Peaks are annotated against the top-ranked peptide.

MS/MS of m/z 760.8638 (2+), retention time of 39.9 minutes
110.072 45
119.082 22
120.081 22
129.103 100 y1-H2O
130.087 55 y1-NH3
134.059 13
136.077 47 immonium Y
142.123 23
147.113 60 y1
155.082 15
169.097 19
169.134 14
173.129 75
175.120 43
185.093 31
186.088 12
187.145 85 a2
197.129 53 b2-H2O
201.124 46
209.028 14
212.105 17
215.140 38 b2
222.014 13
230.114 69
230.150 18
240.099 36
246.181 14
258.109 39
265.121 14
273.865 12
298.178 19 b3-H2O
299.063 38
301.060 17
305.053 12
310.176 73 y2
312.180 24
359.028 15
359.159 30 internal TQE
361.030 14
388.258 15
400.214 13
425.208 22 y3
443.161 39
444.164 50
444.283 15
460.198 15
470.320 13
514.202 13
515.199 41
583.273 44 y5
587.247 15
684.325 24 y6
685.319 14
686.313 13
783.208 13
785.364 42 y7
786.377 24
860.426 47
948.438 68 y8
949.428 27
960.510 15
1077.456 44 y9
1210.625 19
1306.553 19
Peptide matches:
- ITTQEYTTGTDYK - 0.99
Mods: none
Formula: C66H101N15O26
Theoretical neutral mass: 1519.7042 Da
Error: +5.8 ppm
Explained intensity: 41%
Backbone bonds with an ion: 9 of 12
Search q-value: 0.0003
Source protein: PemK-like protein (KsCSTR_25750, Q1Q727)
Protein positions: 43-55

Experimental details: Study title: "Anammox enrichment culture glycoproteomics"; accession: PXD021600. Organisms in this study: Candidatus Kuenenia stuttgartensis and Candidatus Brocadia sapporoensis. Sample details: material: enrichment culture biomass. Digestion enzyme: trypsin. The mass spectrometer used was Q Exactive, with HCD as the fragmentation method.